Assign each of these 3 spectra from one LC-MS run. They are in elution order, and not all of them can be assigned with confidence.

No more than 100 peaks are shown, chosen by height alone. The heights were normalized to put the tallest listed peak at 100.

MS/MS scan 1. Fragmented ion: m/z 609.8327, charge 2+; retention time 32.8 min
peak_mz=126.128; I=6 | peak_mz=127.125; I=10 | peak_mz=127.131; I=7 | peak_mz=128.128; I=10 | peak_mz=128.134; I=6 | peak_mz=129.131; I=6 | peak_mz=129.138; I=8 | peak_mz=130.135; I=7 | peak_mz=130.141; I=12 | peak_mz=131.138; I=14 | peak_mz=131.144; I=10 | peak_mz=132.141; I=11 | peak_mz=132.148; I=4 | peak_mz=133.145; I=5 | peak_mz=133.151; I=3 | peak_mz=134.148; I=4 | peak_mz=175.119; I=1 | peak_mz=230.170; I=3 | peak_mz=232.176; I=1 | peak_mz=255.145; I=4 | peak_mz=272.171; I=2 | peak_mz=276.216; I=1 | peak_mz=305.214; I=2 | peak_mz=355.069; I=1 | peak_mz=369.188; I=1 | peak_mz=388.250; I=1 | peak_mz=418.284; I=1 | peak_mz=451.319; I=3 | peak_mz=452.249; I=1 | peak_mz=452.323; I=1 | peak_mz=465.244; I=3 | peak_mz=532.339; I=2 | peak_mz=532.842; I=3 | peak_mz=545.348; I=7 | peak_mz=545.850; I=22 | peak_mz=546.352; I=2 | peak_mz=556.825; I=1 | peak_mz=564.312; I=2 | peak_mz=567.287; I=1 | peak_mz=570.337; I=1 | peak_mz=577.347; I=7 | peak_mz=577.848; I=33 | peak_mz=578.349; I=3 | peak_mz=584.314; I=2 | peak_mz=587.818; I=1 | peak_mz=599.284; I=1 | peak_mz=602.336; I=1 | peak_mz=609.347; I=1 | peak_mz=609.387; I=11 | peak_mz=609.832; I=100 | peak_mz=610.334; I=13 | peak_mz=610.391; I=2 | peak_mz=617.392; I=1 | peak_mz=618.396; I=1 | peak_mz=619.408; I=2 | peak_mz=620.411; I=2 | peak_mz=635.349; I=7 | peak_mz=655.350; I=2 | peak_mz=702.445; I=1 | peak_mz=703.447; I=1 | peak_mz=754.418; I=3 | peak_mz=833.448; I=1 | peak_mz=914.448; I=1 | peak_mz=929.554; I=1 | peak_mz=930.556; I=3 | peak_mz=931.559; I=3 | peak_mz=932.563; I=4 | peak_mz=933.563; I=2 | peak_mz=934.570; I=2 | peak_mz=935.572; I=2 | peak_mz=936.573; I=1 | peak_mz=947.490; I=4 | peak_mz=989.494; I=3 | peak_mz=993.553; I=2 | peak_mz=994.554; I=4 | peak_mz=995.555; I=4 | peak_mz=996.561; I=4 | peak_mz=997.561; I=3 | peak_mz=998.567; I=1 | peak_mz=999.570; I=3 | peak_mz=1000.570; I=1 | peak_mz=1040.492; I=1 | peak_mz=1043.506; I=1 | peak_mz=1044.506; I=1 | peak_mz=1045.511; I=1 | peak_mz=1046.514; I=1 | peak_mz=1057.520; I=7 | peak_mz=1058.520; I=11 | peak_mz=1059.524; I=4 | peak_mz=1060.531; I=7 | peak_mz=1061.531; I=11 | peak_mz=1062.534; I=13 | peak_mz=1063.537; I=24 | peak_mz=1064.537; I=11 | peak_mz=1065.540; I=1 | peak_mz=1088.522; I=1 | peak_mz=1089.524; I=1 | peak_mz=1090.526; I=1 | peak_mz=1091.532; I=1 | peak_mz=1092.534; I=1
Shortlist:
1. [+304.2071]-C[+57.0215]VAPTNPR, moderate
Fragment matches: parent 2+ = 609.832; reporter ion = 131.138; parent 2+ isotope = 610.334; reporter ion = 130.141; reporter ion = 132.141; reporter ion = 131.144; reporter ion = 128.128; reporter ion = 127.125; reporter ion = 129.138; reporter ion = 127.131; reporter ion = 130.135; b3 = 635.349; reporter ion = 128.134; reporter ion = 129.131; reporter ion = 126.128; reporter ion = 133.145; reporter ion = 134.148; b6 = 947.490; reporter ion = 132.148; y2-NH3 = 255.145; reporter ion = 133.151; y7 = 754.418; b1 = 465.244; y2 = 272.171; y6 = 655.350; b2 = 564.312; y5 = 584.314; cleaved tag = 305.214; y3-NH3 = 369.188; y5-NH3 = 567.287; y1 = 175.119; b5 = 833.448

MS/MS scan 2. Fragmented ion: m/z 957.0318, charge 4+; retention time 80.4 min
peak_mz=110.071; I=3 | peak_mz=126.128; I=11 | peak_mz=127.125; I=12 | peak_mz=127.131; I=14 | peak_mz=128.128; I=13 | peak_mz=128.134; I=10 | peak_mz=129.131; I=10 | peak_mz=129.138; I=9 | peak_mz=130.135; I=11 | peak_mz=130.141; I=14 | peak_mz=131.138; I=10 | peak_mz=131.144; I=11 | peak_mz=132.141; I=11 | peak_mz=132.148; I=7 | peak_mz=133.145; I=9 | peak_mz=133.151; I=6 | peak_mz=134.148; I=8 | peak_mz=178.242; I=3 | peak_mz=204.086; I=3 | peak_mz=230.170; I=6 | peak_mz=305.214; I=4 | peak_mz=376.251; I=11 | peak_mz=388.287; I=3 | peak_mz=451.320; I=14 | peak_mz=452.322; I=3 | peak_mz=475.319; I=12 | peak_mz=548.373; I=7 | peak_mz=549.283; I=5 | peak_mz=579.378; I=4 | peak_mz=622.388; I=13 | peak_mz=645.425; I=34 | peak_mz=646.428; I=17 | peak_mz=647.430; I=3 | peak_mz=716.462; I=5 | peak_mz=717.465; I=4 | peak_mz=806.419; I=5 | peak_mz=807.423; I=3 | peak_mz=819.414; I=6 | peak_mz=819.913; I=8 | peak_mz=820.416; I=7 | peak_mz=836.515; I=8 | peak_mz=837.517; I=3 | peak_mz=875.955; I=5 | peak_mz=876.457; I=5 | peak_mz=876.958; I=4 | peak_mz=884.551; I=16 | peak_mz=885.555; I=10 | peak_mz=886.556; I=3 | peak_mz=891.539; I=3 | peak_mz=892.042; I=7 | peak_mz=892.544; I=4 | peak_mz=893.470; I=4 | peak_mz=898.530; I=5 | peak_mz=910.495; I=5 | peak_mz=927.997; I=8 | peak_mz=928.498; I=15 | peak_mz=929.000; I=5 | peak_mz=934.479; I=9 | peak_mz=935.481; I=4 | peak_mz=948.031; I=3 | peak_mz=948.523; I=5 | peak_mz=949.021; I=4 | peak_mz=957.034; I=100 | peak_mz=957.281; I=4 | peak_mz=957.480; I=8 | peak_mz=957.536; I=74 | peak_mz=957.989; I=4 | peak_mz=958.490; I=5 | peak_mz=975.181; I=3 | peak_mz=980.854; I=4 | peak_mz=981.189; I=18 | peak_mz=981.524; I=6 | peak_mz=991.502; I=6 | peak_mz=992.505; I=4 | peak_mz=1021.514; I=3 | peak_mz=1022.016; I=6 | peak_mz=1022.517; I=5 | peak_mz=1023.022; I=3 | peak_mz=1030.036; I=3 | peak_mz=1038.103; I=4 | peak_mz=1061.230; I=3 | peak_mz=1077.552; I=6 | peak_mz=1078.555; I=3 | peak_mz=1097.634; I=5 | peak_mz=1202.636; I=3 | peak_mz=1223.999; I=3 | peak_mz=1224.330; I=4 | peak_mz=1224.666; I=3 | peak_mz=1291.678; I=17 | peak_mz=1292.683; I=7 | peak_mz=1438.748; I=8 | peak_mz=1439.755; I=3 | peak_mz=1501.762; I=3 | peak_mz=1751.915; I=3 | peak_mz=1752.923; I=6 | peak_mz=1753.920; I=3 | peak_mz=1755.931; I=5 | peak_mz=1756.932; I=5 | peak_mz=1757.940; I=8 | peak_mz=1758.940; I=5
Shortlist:
1. [+304.2071]-EDGSLQGPIGNQHIYQPVGK[+304.2071]PDPAAPPK[+304.2071] via the M+2 peak, very high
Formula: C153[13C]21H275N39[15N]6O50 | Order not fixed by the main ion series: E1-D2, G3-L5, P8-H13, Y15-Q16, P17-D22, P23-A24
Fragment matches: y3 = 645.425; y3 isotope = 646.428; y6 = 884.551; reporter ion = 127.131; y1 = 451.320; reporter ion = 130.141; reporter ion = 128.128; reporter ion = 127.125; reporter ion = 131.144; reporter ion = 130.135; reporter ion = 126.128; reporter ion = 132.141; y6 isotope = 885.555; reporter ion = 128.134; reporter ion = 129.131; reporter ion = 131.138; reporter ion = 129.138; b6 = 934.479; reporter ion = 133.145; reporter ion = 134.148; b13 2+ isotope = 819.913; b13 2+ 2nd isotope = 820.416; reporter ion = 132.148; y12 2+ isotope = 892.042; y2 = 548.373; b13 2+ = 819.414; b16 2+ isotope = 1022.016; reporter ion = 133.151; b7 = 991.502; internal PVGK[+304.2071]PD = 898.530; b16 2+ 2nd isotope = 1022.517; b14 2+ isotope = 876.457; y4 = 716.462; b5 = 806.419; b14 2+ = 875.955; b2 = 549.283; b6 isotope = 935.481; cleaved tag = 305.214; y12 2+ 2nd isotope = 892.544; b7 isotope = 992.505; y4 isotope = 717.465; b14 2+ 2nd isotope = 876.958; y6 2nd isotope = 886.556; y3 2nd isotope = 647.430; y12 2+ = 891.539; y1 isotope = 452.322; b5 isotope = 807.423; b16 2+ = 1021.514; b16 2+ 3rd isotope = 1023.022; H immonium = 110.071

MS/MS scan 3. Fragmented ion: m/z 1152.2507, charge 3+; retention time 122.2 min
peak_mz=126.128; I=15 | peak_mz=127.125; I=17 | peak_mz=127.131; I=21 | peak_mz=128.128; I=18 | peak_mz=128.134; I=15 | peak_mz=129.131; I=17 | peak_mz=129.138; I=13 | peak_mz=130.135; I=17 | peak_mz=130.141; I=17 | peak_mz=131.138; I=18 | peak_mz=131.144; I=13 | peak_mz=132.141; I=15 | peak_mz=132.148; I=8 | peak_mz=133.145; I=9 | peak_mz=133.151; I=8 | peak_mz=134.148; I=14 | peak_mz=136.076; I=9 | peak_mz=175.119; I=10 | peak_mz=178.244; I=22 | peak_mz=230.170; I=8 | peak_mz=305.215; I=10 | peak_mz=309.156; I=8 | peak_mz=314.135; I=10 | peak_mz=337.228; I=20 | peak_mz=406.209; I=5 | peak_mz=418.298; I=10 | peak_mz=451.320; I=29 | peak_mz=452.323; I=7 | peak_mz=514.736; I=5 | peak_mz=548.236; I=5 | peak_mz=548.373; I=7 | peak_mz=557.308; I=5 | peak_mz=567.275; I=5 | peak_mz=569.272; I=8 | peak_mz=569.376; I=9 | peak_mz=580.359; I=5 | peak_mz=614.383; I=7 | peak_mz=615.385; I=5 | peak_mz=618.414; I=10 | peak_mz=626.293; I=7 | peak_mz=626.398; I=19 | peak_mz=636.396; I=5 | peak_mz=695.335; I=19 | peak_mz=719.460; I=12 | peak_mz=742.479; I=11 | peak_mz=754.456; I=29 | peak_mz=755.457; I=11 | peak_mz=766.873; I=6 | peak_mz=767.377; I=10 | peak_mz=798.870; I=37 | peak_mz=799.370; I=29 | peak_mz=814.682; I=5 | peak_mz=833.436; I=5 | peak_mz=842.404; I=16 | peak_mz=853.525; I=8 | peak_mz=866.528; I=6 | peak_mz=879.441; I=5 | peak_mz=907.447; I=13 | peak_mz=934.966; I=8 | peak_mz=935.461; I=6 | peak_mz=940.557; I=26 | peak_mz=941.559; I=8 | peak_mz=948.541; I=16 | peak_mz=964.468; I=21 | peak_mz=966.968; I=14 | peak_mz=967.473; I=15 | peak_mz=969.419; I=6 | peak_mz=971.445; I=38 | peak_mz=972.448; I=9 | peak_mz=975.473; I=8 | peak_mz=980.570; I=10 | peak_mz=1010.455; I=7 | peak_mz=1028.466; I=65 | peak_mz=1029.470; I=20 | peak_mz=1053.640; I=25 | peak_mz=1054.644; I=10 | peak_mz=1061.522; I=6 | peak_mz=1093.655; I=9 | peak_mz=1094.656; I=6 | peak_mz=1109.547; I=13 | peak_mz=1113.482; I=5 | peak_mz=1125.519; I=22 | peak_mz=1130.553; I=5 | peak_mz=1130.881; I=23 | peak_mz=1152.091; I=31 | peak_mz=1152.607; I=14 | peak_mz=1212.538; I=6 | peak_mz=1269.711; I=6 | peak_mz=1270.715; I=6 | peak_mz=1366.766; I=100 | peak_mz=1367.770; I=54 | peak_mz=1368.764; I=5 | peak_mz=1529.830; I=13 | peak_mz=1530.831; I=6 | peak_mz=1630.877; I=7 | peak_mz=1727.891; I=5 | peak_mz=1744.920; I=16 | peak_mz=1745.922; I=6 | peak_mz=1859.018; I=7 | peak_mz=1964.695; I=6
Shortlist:
1. [+304.2071]-M[+15.9949]DQFEGPPPNYINTYPTDLSVGAGPAILR via the M+1 peak, very high
Formula: C149[13C]7H238N36[15N]2O48S | Order not fixed by the main ion series: M1-D2, P8-I12, T17-D18, G22-A23, P25-L28
Fragment matches: y14 = 1366.766; b6 = 1028.466; y14 isotope = 1367.770; b5 = 971.445; y8 = 754.456; y10 = 940.557; y11 = 1053.640; b7 = 1125.519; b6-CH4SO = 964.468; reporter ion = 127.131; b6 isotope = 1029.470; y6 = 626.398; b3 = 695.335; reporter ion = 128.128; reporter ion = 131.138; reporter ion = 129.131; reporter ion = 130.141; reporter ion = 130.135; reporter ion = 127.125; b4 = 842.404; y17 = 1744.920; reporter ion = 126.128; reporter ion = 128.134; reporter ion = 132.141; reporter ion = 134.148; reporter ion = 129.138; reporter ion = 131.144; b5-CH4SO = 907.447; y15 = 1529.830; y8 isotope = 755.457; y1 = 175.119; internal PTD = 314.135; cleaved tag = 305.215; y11 isotope = 1054.644; reporter ion = 133.145; Y immonium = 136.076; y5 = 569.376; b5 isotope = 972.448; internal PPN = 309.156; reporter ion = 133.151; y9 = 853.525; y10 isotope = 941.559; internal PPPNY = 569.272; reporter ion = 132.148; b6-H2O = 1010.455; y16 = 1630.877; y17 isotope = 1745.922; y13 = 1269.711; b7-CH4SO = 1061.522; y13 isotope = 1270.715; y15 isotope = 1530.831; y17-NH3 = 1727.891; y14 2nd isotope = 1368.764; internal PPPN = 406.209; b2 = 567.275

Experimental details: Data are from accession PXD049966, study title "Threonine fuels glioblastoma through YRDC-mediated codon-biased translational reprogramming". Taxonomy: Homo sapiens. Experimental condition: strain: GSC456; material: glioblastoma stem cells; health: glioblastoma; fraction: 04. Cleavage enzyme: trypsin. Fragmentation: HCD; instrument: Orbitrap Fusion Lumos.